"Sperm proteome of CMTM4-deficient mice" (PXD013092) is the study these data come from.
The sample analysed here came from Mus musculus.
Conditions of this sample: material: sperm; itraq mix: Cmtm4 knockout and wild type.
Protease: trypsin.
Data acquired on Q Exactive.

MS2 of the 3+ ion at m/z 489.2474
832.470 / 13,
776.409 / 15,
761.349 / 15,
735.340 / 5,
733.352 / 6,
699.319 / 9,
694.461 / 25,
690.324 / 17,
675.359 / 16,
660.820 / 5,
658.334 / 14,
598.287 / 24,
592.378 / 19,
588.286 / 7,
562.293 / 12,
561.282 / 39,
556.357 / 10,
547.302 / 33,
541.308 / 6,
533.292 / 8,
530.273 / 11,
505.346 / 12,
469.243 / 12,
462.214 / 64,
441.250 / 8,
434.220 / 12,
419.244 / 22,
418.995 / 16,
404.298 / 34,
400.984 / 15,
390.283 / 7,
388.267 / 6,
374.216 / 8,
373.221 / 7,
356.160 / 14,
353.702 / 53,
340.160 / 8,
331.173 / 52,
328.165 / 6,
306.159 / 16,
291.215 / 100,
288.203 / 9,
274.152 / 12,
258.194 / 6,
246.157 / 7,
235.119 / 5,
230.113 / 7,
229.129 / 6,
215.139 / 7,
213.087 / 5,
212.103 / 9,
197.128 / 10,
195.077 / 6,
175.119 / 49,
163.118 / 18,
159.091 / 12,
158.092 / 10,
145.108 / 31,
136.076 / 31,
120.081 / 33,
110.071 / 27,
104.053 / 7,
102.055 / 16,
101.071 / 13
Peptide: (itraq4)-ADMVETQQLMR [very strong, 99%]
Chemical formula: C57[13C]3H104N17[15N]O20S2
Calculated mass: 1464.7187 Da
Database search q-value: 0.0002
Organism: Mus musculus
Explained peaks: {"imm(Q)": 101.071, "imm(E)": 102.055, "imm(M)": 104.053, "cleaved tag": 145.108, "y1-NH3": 158.092, "y1": 175.119, "y4(2+)": 274.152, "y2": 306.159, "b2": 331.173, "y3": 419.244, "a3": 434.220, "b3": 462.214, "y4-NH3": 530.273, "y4": 547.302, "b4": 561.282, "y5-NH3": 658.334, "y5": 675.359, "b5": 690.324, "y6": 776.409}